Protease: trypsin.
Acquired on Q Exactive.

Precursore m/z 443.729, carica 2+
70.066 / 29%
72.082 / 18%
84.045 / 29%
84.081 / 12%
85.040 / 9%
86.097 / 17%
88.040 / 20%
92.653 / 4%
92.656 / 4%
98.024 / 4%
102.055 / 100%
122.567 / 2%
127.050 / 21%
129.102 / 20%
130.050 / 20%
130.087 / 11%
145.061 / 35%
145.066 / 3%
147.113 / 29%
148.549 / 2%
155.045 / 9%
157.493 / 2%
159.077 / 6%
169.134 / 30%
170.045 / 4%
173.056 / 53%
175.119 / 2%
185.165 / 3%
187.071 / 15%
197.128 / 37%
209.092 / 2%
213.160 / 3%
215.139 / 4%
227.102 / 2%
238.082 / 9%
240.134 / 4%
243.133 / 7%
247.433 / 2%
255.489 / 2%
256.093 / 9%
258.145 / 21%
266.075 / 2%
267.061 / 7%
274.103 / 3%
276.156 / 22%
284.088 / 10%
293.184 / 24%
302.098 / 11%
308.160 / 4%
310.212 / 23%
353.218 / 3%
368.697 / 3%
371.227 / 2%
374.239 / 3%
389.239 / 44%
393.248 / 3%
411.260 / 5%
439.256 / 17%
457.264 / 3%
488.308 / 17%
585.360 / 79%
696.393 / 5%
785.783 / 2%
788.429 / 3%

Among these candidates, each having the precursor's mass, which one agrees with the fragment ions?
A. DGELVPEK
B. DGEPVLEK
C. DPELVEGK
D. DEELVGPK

Answer: B, DGEPVLEK. b and y ion matches: 6 for A, 8 for B, 1 for C and 1 for D.

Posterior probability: 99%
Matched peaks: 147.11 is y1; 276.16 is y2; 389.24 is y3; 488.31 is y4; 585.36 is y5; 293.18 is y5^2; 173.06 is b2; 302.10 is b3; 129.10 is y1-H2O; 130.09 is y1-NH3; 258.15 is y2-H2O; 371.23 is y3-H2O; 696.39 is y6-H2O; 155.05 is b2-H2O; 284.09 is b3-H2O; 88.04 is a1; 145.06 is a2; 274.10 is a3; 159.08 is int. GE-CO; 169.13 is int. PV-CO; 185.17 is int. VL-CO; 187.07 is int. GE; 197.13 is int. PV; 209.09 is int. EP-H2O; 213.16 is int. VL; 215.14 is int. LE-CO; 227.10 is int. EP; 243.13 is int. LE; 310.21 is int. PVL; 439.26 is int. EPVL; 70.07 is P immonium; 72.08 is V immonium; 84.05 is E-H2O immonium; 84.08 is K-NH3 immonium; 86.10 is L/I immonium; 102.06 is E immonium